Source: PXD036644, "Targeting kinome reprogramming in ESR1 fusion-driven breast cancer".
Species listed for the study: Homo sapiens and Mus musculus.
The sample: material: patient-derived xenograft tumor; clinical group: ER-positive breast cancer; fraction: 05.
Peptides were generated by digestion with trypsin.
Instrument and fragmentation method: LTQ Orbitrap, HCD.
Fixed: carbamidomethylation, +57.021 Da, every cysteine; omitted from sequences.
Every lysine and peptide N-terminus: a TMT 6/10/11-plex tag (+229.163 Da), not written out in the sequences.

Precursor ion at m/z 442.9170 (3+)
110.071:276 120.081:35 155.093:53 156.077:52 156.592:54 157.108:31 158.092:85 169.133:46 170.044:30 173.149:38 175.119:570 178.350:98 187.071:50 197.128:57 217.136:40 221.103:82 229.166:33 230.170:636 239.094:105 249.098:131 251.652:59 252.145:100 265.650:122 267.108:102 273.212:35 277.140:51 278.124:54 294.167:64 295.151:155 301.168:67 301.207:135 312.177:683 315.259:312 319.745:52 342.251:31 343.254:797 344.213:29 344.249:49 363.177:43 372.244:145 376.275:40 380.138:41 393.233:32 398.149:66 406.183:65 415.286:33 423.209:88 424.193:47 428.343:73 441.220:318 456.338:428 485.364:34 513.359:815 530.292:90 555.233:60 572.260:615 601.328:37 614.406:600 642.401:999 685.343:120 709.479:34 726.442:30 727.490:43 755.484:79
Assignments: {"y1": 175.119, "y2": 312.177, "y2++": 156.592, "y3": 441.220, "y4": 572.260, "y5": 685.343, "b1": 343.254, "b2": 456.338, "b3": 513.359, "b4": 642.401, "b5": 755.484, "y1-H2O": 157.108, "y1-NH3": 158.092, "y2-H2O": 294.167, "y2-NH3": 295.151, "y3-H2O": 423.209, "y3-NH3": 424.193, "y4-NH3": 555.233, "a1": 315.259, "a2": 428.343, "a3": 485.364, "a4": 614.406, "a5": 727.490, "internal GE": 187.071, "internal EH-H2O": 249.098, "internal EH": 267.108, "internal MEH-H2O": 380.138, "internal MEH": 398.149, "immonium H": 110.071, "intact tag": 230.170}
Match: LLGEIMEHR 99%
Molecular formula: C55[13C]4H100N15[15N]O16S
Explained intensity: 81%
Bonds covered: 8 of 8
Protein match: Structural maintenance of chromosomes protein 6 (SMC6, Q96SB8)
Protein's organism: Homo sapiens
Precursor neutral mass: 1325.729 Da